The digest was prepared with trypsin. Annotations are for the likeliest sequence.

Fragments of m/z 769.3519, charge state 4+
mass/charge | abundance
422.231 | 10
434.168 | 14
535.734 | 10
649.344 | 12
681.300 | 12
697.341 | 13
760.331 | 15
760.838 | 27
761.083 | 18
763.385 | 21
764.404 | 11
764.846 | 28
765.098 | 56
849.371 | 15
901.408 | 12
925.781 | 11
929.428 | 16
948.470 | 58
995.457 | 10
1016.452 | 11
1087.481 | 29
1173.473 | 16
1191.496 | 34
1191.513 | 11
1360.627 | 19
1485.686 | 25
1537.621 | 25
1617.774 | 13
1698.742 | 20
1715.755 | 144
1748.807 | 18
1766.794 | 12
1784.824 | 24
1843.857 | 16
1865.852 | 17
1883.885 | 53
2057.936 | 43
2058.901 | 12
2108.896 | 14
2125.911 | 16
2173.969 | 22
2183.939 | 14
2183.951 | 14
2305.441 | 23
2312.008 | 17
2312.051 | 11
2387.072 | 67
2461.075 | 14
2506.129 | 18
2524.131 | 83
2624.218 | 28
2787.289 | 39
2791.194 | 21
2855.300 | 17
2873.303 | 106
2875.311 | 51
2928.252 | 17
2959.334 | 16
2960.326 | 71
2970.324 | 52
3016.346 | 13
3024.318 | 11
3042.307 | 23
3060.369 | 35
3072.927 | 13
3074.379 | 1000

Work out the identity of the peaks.
649.344 -> y(5), 763.385 -> y(6), 948.470 -> y(8), 1191.496 -> y(9), 681.300 -> y(11)(2+), 1715.755 -> y(14), 1843.857 -> y(15), 2173.969 -> y(19), 2387.072 -> y(22), 2524.131 -> y(23), 929.428 -> y(25)(3+), 2873.303 -> y(26), 2960.326 -> y(27), 901.408 -> b(9), 1016.452 -> b(10), 1087.481 -> b(11), 1784.824 -> b(18), 1883.885 -> b(19), 2183.939 -> b(21), 2312.008 -> b(22), 2791.194 -> b(26), 2928.252 -> b(27), 1173.473 -> y(9)-H2O, 1698.742 -> y(14)-NH3, 849.371 -> y(14)-H2O(2+), 2312.051 -> y(21)-H2O, 2506.129 -> y(23)-H2O, 2855.300 -> y(26)-H2O, 434.168 -> b(4)-H2O, 535.734 -> b(11)-NH3(2+), 1766.794 -> b(18)-H2O, 1865.852 -> b(19)-H2O, 2108.896 -> b(20)-H2O, 764.846 -> p-H2O(4+), 765.098 -> p-NH3(4+), 3074.379 -> p

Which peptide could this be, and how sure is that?
NSSYVHGGVDASGKPQEAVY(ph)GQNDIHHK (very strong, 99%)

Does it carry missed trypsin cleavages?
The peptide contains none.